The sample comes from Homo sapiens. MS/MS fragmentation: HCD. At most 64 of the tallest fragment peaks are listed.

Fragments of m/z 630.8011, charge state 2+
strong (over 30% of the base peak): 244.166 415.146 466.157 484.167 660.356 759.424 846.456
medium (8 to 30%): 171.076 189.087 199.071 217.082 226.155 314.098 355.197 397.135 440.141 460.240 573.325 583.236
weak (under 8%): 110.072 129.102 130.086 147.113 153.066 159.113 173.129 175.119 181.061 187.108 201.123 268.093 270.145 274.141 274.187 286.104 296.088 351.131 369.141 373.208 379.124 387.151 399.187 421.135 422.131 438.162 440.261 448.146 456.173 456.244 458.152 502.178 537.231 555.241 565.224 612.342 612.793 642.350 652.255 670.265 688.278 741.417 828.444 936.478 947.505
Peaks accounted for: {"147.113": "y1+", "244.166": "y2+", "373.208": "y3+", "460.240": "y4+", "573.325": "y5+", "660.356": "y6+", "759.424": "y7+", "846.456": "y8+", "947.505": "y9+", "199.071": "b2+", "314.098": "b3+", "415.146": "b4+", "502.178": "b5+", "688.278": "b7+", "129.102": "y1-H2O+", "130.086": "y1-NH3+", "226.155": "y2-H2O+", "355.197": "y3-H2O+", "642.350": "y6-H2O+", "741.417": "y7-H2O+", "828.444": "y8-H2O+", "181.061": "b2-H2O+", "296.088": "b3-H2O+", "397.135": "b4-H2O+", "484.167": "b5-H2O+", "583.236": "b6-H2O+", "670.265": "b7-H2O+", "171.076": "a2+", "286.104": "a3+", "387.151": "a4+", "159.113": "int(SV-CO)", "173.129": "int(SL-CO)", "187.108": "int(SV)", "189.087": "int(TS)", "201.123": "int(SL)", "217.082": "int(DT)", "274.141": "int(SVS)"}
Potential peptides:
* [Gln->pyro-Glu]-QSDTSVSLSEPK - 99%
Mods: cyclisation to pyroglutamate on the N-terminus; Elemental formula: C52H85N13O23; Theoretical neutral mass: 1259.5881 Da; Explained intensity: 79%; Precursor neutral mass: 1259.588 Da; Order taken from the database: Q1-S2